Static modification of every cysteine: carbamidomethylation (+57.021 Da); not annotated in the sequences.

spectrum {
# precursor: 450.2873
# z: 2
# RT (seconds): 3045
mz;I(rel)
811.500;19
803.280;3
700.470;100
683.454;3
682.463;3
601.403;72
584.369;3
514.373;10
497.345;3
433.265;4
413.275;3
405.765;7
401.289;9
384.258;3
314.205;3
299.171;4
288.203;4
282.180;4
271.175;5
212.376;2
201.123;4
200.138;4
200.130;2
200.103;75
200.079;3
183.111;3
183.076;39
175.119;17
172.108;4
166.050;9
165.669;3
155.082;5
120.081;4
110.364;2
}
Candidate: AQVSLLIR (confident)
Chemical formula: C40H74N12O11
Monoisotopic mass: 898.5600 Da
Organism: Homo sapiens
Measured neutral mass: 898.560 Da
Residues the ladder does not order: A1-Q2
Peak labels:
m/z 172.108: a2
m/z 175.119: y1
m/z 183.076: b2-NH3
m/z 183.111: int. SL-H2O
m/z 200.103: b2
m/z 201.123: int. SL
m/z 271.175: a3
m/z 288.203: y2
m/z 299.171: b3
m/z 314.205: int. SLL
m/z 384.258: y3-NH3
m/z 401.289: y3
m/z 405.765: y7-H2O++
m/z 413.275: int. VSLL
m/z 497.345: y4-NH3
m/z 514.373: y4
m/z 601.403: y5
m/z 682.463: y6-H2O
m/z 700.470: y6
m/z 811.500: y7-NH3

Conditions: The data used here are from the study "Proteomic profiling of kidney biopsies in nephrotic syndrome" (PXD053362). Organism: Homo sapiens. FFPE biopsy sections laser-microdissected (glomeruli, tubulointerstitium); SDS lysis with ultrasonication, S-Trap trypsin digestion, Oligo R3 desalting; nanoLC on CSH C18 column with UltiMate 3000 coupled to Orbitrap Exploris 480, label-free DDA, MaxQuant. Recorded for this sample: material: laser-microdissected kidney biopsy tissue (FFPE); clinical group: idiopathic nephrotic syndrome. The sample was digested using trypsin. How were the spectra acquired? On Orbitrap Exploris 480, using HCD.